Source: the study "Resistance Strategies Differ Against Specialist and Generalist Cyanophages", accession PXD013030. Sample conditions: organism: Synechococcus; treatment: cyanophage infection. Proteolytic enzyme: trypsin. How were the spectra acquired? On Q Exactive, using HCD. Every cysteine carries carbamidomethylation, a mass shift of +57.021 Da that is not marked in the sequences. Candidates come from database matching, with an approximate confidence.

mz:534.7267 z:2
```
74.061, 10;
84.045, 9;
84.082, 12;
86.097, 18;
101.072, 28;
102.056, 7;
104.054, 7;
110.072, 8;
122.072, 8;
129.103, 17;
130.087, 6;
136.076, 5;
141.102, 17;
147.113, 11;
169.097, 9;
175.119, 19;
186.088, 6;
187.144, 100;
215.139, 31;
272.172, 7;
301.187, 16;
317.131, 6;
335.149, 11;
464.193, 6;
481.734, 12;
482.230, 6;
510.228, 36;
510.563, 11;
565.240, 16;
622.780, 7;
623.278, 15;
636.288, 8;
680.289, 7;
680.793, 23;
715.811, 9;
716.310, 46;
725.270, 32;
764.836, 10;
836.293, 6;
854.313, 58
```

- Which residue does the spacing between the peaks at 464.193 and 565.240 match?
  Gap 101.047: threonine (T), residue mass 101.048.

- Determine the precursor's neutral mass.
  Subtract 1.00728 from the m/z and multiply the result by 2: 1067.439 Da.

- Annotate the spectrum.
  y1 +R 175.12 | y2 +C 335.15 | y3 +E 464.19 | y4 +T 565.24 | y5 +C 725.27 | y6 +E 854.31 | b2 +TL 215.14 | a1 74.06 | a2 187.14 | immonium E-18 84.05 | immonium L/I 86.10 | immonium E 102.06

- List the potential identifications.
  TLECTECR
Reliability: 99%
Other candidates: none found

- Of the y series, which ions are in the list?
  y1, y2, y3, y4, y5 and y6.

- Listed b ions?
  b2.

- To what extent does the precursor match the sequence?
  A theoretical m/z of 534.7261 puts the error at +1.2 ppm.